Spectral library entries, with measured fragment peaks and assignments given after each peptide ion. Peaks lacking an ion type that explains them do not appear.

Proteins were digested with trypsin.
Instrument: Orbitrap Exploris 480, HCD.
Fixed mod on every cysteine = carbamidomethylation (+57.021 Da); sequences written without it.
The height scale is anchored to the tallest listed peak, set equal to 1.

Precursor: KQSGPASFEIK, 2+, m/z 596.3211
120.0806	0.135 [F immonium]
129.1021	1.000 [y1-H2O]
130.0861	0.193 [y1-NH3]
147.1126	0.382 [y1]
239.1502	0.146 [b2-H2O]
240.1342	0.160 [b2-NH3]
257.1607	0.116 [b2]
260.1970	0.230 [y2]
277.1188	0.033 [internal FE]
344.1917	0.032 [b3]
364.1508	0.032 [internal SFE]
371.2273	0.059 [y3-H2O]
389.2399	0.051 [y3]
523.2690	0.086 [b10(2+)]
532.2356	0.048 [internal PASFE]
536.3062	0.086 [y4]
569.3024	0.041 [b6]
587.3112	0.074 [parent-H2O(2+)]
587.8094	0.159 [parent-NH3(2+)]
623.3407	0.094 [y5]
656.3370	0.064 [b7]
791.4261	0.107 [y7]
803.4044	0.069 [b8]
848.4517	0.192 [y8]
914.4348	0.041 [b9-H2O]
915.4248	0.036 [b9-NH3]
917.4675	0.043 [y9-H2O]
932.4462	0.279 [b9]
935.4819	0.716 [y9]
1028.5052	0.036 [b10-NH3]
1045.5302	0.155 [b10]
1046.5166	0.242 [y10-NH3]
1063.5404	0.195 [y10]
Assignment confidence: high

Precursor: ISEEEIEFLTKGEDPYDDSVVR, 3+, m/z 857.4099
120.0806	0.078 [F immonium]
136.0757	0.085 [Y immonium]
173.1280	0.213 [a2]
175.1186	0.169 [y1]
183.1122	0.132 [b2-H2O]
189.0867	0.055 [internal SE-CO]
199.0713	0.060 [internal SE-H2O]
201.1228	0.294 [b2]
213.0869	0.049 [internal DP]
215.1390	0.050 [internal LT]
217.0818	0.122 [internal SE]
230.1495	0.163 [internal TK]
241.0817	0.070 [internal EE-H2O]
243.1340	0.103 [internal EI]
259.0921	0.140 [internal EE]
277.1181	0.090 [internal EF]
312.1549	0.134 [b3-H2O]
346.1236	0.112 [internal SEE]
370.1242	0.057 [internal EEE-H2O]
372.1761	0.068 [internal EEI]
388.1346	0.087 [internal EEE]
390.2017	0.094 [internal IEF]
441.1978	0.053 [b4-H2O]
459.2067	0.059 [b4]
460.2871	0.246 [y4]
475.1650	0.236 [internal SEEE]
475.7317	0.210 [y8(2+)]
491.2489	0.079 [internal EFLT]
570.2402	0.083 [b5-H2O]
575.3134	0.163 [y5]
588.2496	0.140 [b5]
690.3322	0.238 [y6]
740.8490	0.133 [y13(2+)]
797.3889	0.129 [y14(2+)]
853.4053	0.087 [y7]
870.9251	0.208 [y15(2+)]
926.4401	0.082 [y16-H2O(2+)]
935.4427	0.284 [y16(2+)]
950.4556	1.000 [y8]
991.9885	0.102 [y17(2+)]
992.4877	0.178 [y17(2+) iso1]
1056.4977	0.147 [y18(2+)]
1065.4817	0.129 [y9]
1112.5269	0.080 [y19-NH3(2+)]
1121.0239	0.174 [y19(2+)]
1176.5420	0.104 [y20-H2O(2+)]
1185.5452	0.111 [y20(2+)]
1186.0433	0.187 [y20(2+) iso1]
1194.5259	0.080 [y10]
1229.0670	0.410 [y21(2+)]
1251.5458	0.562 [y11]
1379.6438	0.161 [y12]
1480.6921	0.214 [y13]
1593.7665	0.079 [y14]
Assignment confidence: high